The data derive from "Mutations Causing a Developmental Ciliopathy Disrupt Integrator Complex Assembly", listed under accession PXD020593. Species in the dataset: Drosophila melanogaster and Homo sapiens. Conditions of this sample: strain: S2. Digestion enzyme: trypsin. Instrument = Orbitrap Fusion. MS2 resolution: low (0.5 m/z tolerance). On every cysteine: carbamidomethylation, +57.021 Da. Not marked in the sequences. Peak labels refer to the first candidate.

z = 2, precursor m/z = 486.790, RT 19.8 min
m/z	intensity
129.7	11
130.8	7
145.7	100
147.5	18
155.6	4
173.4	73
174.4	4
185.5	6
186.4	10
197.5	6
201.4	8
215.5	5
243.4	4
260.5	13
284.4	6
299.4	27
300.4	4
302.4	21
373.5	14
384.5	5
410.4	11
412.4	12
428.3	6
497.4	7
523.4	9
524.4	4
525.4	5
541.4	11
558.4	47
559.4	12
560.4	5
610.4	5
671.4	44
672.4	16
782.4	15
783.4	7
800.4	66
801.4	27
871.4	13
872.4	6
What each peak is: 147.5 [y(1) +K], 260.5 [y(2) +I], 373.5 [y(3) +L], 558.4 [y(5) +GQ], 671.4 [y(6) +L], 800.4 [y(7) +E], 173.4 [b(2) +TA], 302.4 [b(3) +E], 243.4 [y(2)-NH3], 284.4 [b(3)-H2O], 559.4 [y(5) 13C], 672.4 [y(6) 13C], 801.4 [y(7) 13C]
First choice: TAELGQLIK (confidence 0.99)
Elemental formula: C43H77N11O14
Calculated mass: 971.5651 Da
Bonds covered: 6 of 8
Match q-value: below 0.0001
Protein match: Protein asunder (Asun, Q9VEX5)
Neutral mass: 971.565 Da
Order not shown by the fragments: T1-A2, G5-Q6